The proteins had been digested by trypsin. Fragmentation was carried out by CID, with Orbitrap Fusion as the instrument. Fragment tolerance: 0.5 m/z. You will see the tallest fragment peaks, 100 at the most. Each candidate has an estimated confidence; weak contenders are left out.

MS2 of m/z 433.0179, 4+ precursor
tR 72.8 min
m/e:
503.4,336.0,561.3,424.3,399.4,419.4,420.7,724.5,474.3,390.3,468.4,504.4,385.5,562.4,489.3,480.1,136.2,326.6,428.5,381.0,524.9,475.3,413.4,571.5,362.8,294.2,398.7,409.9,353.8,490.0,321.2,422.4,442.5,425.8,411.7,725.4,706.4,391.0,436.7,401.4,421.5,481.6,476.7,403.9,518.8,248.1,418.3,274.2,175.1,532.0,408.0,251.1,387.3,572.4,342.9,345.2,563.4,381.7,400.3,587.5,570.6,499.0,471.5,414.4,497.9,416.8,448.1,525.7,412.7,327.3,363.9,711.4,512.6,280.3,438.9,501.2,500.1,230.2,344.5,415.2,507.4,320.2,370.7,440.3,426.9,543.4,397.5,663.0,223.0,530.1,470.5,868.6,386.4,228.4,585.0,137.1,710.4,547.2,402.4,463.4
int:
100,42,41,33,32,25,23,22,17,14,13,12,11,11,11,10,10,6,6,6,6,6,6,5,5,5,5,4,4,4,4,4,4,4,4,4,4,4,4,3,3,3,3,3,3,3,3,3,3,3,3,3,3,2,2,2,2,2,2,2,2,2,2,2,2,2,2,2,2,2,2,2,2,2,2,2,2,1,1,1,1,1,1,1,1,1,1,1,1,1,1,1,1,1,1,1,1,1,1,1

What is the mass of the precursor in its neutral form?
Using (m/z − 1.00728) × 4, the mass is 1728.042 Da.

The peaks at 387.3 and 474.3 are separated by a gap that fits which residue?
Measured gap 87.0 versus residue mass 87.0: a match to serine (S).

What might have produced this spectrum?
(+229.16)-K(+229.16)PLAHYSSLVR
Posterior probability: 0.99

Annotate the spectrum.
y1	175.1
y2	274.2
y3	387.3
y4	474.3
y5	561.3
y6	724.5
y6 2+	362.8
b1	587.5
b3 2+	399.4
b5 2+	503.4
b5 3+	336.0
b7 3+	419.4
b6 3+ or b3-H2O 2+	390.3
Imm-Y	136.2
y4 iso1	475.3
y5 iso1	562.4
y6 iso1	725.4

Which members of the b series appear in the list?
b1, b3, b5 and b7.

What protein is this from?
Next to BRCA1 gene 1 protein (NBR1, Q14596), residues 109 to 119.

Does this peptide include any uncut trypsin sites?
Zero.

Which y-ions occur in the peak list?
y1, y2, y3, y4, y5 and y6.